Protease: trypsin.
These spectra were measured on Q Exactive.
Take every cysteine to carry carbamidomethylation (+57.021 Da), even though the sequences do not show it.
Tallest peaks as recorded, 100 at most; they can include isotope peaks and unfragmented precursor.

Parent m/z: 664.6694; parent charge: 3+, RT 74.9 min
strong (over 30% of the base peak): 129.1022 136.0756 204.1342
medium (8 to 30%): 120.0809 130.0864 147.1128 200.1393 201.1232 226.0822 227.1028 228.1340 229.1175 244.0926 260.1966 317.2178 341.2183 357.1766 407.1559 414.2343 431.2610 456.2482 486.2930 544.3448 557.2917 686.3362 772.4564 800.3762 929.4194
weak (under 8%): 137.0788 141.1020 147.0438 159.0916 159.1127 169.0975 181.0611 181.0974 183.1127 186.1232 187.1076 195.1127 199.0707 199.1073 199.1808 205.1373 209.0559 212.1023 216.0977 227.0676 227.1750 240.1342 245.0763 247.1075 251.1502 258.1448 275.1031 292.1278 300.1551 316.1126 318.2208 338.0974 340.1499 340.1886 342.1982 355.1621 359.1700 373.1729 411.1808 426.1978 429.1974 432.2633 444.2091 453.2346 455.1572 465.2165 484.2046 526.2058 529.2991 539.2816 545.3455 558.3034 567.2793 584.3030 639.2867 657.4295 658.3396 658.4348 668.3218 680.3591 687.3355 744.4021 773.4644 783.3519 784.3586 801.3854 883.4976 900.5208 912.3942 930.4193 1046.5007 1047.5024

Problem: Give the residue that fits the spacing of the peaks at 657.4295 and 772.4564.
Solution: The gap is 115.0269, which matches aspartate (D), residue mass 115.0269.

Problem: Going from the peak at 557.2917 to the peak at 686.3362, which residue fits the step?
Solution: Gap of 129.0445 observed, consistent with residue mass 129.0426 for glutamate (E).

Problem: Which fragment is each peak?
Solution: 147.1128: y1 +K; 204.1342: y2 +G; 317.2178: y3 +I; 159.1127: y3^2; 431.2610: y4 +N; 544.3448: y5 +L; 657.4295: y6 +I; 772.4564: y7 +D; 900.5208: y8 +Q; 258.1448: b2 +KE; 373.1729: b3 +D; 444.2091: b4 +A; 557.2917: b5 +L; 686.3362: b6 +E; 800.3762: b7 +N; 929.4194: b8 +E; 465.2165: b8^2; 129.1022: y1-H2O; 130.0864: y1-NH3; 186.1232: y2-H2O; 187.1076: y2-NH3; 414.2343: y4-NH3; 240.1342: b2-H2O; 355.1621: b3-H2O; 426.1978: b4-H2O; 539.2816: b5-H2O; 668.3218: b6-H2O; 783.3519: b7-NH3; 912.3942: b8-NH3; 529.2991: a5; 658.3396: a6; 199.1808: internal-IL-CO; 200.1393: internal-LN-CO; 201.1232: internal-DI-CO; 216.0977: internal-EN-CO; 226.0822: internal-EN-H2O; 227.0676: internal-ED-H2O; 227.1750: internal-IL; 228.1340: internal-LN; 229.1175: internal-DI; 244.0926: internal-EN; 245.0763: internal-ED; 292.1278: internal-YQ; 300.1551: internal-DAL; 316.1126: internal-EDA; 341.2183: internal-ILN; 357.1766: internal-LEN; 407.1559: internal-NEY; 429.1974: internal-EDAL; 456.2482: internal-DILN; 136.0756: imm Y; 137.0788: imm Y iso1; 205.1373: y2 iso1; 318.2208: y3 iso1; 432.2633: y4 iso1; 545.3455: y5 iso1; 658.4348: y6 iso1; 687.3355: b6 iso1; 773.4644: y7 iso1; 784.3586: b7-NH3 iso1; 801.3854: b7 iso1; 930.4193: b8 iso1

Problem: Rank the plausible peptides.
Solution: KEDALENEYQDILNIGK
Estimated probability: 99%

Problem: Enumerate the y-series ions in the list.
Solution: y1, y2, y3, y4, y5, y6, y7 and y8.

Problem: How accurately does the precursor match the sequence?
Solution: Theoretical m/z = 664.6689, thus error = +0.8 ppm.

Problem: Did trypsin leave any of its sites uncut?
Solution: Missed cleavages: 1; C-terminal to K1.

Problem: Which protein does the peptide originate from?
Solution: Iron compound ABC transporter, periplasmic iron compound-binding protein, putative (TDE_0758, Q73PN9), residues 164 to 180.